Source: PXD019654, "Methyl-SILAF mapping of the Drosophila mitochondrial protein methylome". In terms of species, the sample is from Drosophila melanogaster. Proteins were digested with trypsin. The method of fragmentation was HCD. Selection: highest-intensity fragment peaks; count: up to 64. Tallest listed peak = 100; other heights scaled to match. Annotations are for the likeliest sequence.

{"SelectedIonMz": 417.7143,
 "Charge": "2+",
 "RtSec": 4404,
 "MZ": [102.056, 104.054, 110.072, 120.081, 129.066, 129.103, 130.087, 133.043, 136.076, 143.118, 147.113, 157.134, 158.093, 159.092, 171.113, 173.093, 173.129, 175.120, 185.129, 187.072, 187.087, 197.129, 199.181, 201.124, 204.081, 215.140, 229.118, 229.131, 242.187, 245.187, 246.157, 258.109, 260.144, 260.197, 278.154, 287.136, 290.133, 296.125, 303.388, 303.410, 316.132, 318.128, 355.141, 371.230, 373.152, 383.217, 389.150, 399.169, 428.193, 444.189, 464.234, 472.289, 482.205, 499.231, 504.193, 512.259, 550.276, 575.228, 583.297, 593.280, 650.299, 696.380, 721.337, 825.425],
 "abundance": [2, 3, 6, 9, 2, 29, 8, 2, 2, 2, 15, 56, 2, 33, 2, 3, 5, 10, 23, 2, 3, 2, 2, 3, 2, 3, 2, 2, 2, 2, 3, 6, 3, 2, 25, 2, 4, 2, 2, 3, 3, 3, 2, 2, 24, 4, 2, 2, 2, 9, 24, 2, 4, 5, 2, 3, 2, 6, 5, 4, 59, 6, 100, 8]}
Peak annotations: 102.056 imm(E) | 104.054 imm(M) | 129.066 int AG | 129.103 y1-H2O+ | 130.087 y1-NH3+ | 147.113 y1+ | 157.134 a2+ | 159.092 imm(W) | 185.129 b2+ | 187.072 int GE | 258.109 int AGE | 260.144 y2-H2O+ | 278.154 y2+ | 290.133 int WM-CO | 316.132 int EW | 318.128 int WM | 355.141 int GEW-H2O | 373.152 int GEW | 444.189 int AGEW | 464.234 y3+ | 504.193 int GEWM | 593.280 y4+ | 650.299 y5+ | 721.337 y6+
Proposed peptide: IAGEWMK (99%)
Modified residues: none
Molecular formula: C38H59N9O10S
Calculated mass: 833.4106 Da
Error: +4.2 ppm